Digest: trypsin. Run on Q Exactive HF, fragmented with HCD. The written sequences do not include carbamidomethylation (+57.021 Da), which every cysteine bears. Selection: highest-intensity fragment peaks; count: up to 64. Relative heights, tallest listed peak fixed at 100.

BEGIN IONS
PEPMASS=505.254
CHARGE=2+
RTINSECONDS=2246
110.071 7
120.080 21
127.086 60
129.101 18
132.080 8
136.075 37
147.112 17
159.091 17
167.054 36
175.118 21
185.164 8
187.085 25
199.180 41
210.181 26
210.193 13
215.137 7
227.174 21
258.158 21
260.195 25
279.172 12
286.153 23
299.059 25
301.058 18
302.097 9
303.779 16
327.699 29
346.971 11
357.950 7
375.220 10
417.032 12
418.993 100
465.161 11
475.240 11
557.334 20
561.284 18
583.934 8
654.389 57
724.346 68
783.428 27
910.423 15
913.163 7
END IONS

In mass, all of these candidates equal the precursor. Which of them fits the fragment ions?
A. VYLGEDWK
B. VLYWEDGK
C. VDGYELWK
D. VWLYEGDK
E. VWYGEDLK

E

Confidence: very high
Annotation: y6 at 724.35; immonium Y at 136.08; y2 at 260.20; b2 at 286.15; a2 at 258.16; y1-H2O at 129.10; y5 at 561.28; y1 at 147.11; immonium W at 159.09; y7 at 910.42; int(YGED) at 465.16; y3 at 375.22; int(GED) at 302.10